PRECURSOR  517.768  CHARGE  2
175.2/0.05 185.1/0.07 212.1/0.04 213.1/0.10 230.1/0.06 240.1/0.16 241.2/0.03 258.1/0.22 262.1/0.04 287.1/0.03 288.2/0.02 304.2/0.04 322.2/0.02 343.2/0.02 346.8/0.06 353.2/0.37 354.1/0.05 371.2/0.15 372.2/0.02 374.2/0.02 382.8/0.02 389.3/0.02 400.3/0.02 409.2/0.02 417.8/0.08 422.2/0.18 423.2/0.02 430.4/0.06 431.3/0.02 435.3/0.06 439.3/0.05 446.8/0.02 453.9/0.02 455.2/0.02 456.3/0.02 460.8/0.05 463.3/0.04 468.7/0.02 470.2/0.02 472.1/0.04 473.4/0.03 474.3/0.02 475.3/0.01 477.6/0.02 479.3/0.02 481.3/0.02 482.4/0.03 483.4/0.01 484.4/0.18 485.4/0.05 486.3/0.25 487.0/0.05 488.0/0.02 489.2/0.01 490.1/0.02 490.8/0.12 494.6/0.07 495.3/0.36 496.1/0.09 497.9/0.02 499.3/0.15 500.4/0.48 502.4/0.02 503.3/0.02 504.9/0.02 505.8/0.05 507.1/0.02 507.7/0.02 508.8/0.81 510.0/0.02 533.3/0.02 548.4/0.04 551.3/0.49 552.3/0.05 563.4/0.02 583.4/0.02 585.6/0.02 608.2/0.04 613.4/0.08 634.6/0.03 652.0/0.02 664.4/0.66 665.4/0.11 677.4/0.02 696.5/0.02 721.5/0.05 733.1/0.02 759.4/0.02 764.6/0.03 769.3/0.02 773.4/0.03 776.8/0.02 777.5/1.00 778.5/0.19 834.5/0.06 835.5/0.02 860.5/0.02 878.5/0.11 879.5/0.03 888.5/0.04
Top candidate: [+57.0215]-VTLLEC[+57.0215]SR
Posterior probability: 80%
Observed mass: 1033.521 Da
Fragment matches: 175.2 (y1), 262.1 (y2), 422.2 (y3), 551.3 (y4), 664.4 (y5), 777.5 (y6), 878.5 (y7), 258.1 (b2), 371.2 (b3), 484.4 (b4), 613.4 (b5), 773.4 (b6), 240.1 (b2-18), 353.2 (b3-18), 508.8 (prec-18^2), 354.1 (b3-18 M+1), 372.2 (b3 M+1), 423.2 (y3 M+1), 485.4 (b4 M+1), 552.3 (y4 M+1), 665.4 (y5 M+1), 778.5 (y6 M+1), 879.5 (y7 M+1)

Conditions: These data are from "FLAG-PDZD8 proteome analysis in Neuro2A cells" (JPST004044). The sample originates from Mus musculus. Experimental condition: strain: Neuro2A; material: cells; extract: FLAG immunoprecipitate. Digestion was done with trypsin. Measurements were performed with LTQ Orbitrap as the instrument. Low-resolution MS/MS; allow 0.5 m/z on fragment masses.